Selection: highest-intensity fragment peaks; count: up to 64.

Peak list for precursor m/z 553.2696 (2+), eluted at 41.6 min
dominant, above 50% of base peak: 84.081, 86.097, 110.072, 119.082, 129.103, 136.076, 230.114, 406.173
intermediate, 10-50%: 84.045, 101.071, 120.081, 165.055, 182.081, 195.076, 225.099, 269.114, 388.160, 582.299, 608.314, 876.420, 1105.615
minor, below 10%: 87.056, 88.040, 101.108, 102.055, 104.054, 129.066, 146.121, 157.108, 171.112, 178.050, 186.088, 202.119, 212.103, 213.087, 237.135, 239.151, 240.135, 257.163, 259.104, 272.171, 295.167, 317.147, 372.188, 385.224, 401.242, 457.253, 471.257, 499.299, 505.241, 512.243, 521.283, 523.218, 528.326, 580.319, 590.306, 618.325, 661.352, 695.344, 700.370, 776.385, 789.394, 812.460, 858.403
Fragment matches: {"y1 +Y": 182.081, "y2 +S": 269.114, "y3 +H": 406.173, "y4 +V": 505.241, "y5 +L": 618.325, "y7 +GN": 789.394, "y8 +S": 876.420, "b2 +TQ": 230.114, "b3 +S": 317.147, "b7": 700.370, "y3-H2O": 388.160, "b2-H2O": 212.103, "b2-NH3": 213.087, "a2": 202.119, "internal-HS": 225.099, "internal-VH": 237.135, "internal-SGN": 259.104, "internal-SGNL": 372.188, "Q-NH3 immonium": 84.045, "L/I immonium": 86.097, "N immonium": 87.056, "Q immonium": 101.071, "H immonium": 110.072, "Y immonium": 136.076}
Candidates, best first: {"TQSGNLVHSY": "near certain"}
Mass error: +4.2 ppm; Intensity explained: 53%; Bond coverage: 7 of 9; From protein: F-box-like/WD repeat-containing protein TBL1X (TBL1X, O60907); Residues: 534-543; Organism: Homo sapiens; Measured neutral mass: 1104.525 Da

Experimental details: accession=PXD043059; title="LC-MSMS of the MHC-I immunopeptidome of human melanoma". Source organism: Homo sapiens. Sample conditions: extract: MHC class I immunoprecipitated peptides. No enzymatic digestion preceded the measurement of these peptides. Measured on orbitrap.